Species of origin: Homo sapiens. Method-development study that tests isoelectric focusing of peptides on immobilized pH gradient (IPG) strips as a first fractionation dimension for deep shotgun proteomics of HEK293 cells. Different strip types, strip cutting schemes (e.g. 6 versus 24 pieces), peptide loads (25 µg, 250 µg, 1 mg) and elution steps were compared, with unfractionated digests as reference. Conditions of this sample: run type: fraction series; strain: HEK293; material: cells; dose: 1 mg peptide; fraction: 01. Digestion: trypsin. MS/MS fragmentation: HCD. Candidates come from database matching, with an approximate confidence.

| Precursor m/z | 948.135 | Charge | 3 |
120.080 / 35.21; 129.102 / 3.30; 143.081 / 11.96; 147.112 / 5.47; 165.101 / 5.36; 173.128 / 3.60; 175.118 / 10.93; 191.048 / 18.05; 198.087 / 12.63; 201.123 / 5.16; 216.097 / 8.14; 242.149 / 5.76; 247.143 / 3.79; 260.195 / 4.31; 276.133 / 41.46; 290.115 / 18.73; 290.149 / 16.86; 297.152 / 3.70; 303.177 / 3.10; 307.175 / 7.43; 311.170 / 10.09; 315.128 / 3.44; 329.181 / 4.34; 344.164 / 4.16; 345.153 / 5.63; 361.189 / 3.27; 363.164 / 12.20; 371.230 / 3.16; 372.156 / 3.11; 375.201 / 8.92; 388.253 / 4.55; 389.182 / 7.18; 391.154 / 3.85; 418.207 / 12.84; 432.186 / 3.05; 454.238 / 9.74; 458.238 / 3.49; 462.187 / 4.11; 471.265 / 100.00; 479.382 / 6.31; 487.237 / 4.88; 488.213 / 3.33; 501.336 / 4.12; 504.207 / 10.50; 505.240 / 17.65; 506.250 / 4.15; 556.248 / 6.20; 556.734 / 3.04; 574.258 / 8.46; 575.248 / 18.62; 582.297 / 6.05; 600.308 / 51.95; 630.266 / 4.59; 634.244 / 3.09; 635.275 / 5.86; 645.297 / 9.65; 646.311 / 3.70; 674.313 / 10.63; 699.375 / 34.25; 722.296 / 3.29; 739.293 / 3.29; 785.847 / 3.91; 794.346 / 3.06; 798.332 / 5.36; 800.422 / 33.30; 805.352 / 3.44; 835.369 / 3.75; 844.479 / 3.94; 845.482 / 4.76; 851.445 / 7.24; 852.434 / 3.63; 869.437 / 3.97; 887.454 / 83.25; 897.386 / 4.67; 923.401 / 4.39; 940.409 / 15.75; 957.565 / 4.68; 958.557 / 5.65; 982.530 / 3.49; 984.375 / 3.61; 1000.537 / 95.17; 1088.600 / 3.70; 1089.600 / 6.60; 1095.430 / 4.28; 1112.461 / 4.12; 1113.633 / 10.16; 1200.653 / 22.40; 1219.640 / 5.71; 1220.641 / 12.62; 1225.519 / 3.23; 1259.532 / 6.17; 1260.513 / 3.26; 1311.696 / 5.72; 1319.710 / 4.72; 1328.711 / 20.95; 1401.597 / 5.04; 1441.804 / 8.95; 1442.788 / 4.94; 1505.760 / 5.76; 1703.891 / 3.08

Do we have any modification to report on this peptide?
Yes. To report: carbamylation on the N-terminus.

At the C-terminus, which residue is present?
R, that is, arginine.

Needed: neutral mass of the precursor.
Computed: 2841.383 Da. Method: (m/z − 1.00728) × 3.

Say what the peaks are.
175.118 -> y(1) +R | 303.177 -> y(2) +Q | 471.265 -> y(4) +PA | 600.308 -> y(5) +E | 699.375 -> y(6) +V | 800.422 -> y(7) +T | 887.454 -> y(8) +S | 1000.537 -> y(9) +I | 1200.653 -> y(11) +SI | 1328.711 -> y(12) +Q | 1441.804 -> y(13) +I | 143.081 -> b(1) +(carb)-V | 290.149 -> b(2) +F | 418.207 -> b(3) +Q | 505.240 -> b(4) +S | 940.409 -> b(8) | 1401.597 -> b(12) | 454.238 -> y(4)-NH3 | 582.297 -> y(5)-H2O | 869.437 -> y(8)-H2O | 982.530 -> y(9)-H2O | 1311.696 -> y(12)-NH3 | 488.213 -> b(4)-NH3 | 574.258 -> b(5)-H2O | 575.248 -> b(5)-NH3 | 645.297 -> b(6)-H2O | 173.128 -> internal SI-CO | 198.087 -> internal QS-H2O | 201.123 -> internal SI | 216.097 -> internal QS | 242.149 -> internal IQ | 276.133 -> internal FQ | 297.152 -> internal PAQ | 311.170 -> internal IQS-H2O | 315.128 -> internal AEN | 329.181 -> internal IQS | 345.153 -> internal FQS-H2O | 363.164 -> internal FQS | 375.201 -> internal NFI | 120.080 -> immonium F

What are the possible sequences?
(carb)-VFQSSANYAENFIQSIISTVEPAQR
Certainty: confident, 99%

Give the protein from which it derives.
Phosphoglucomutase-1 (PGM1, P36871), residues 28 to 52.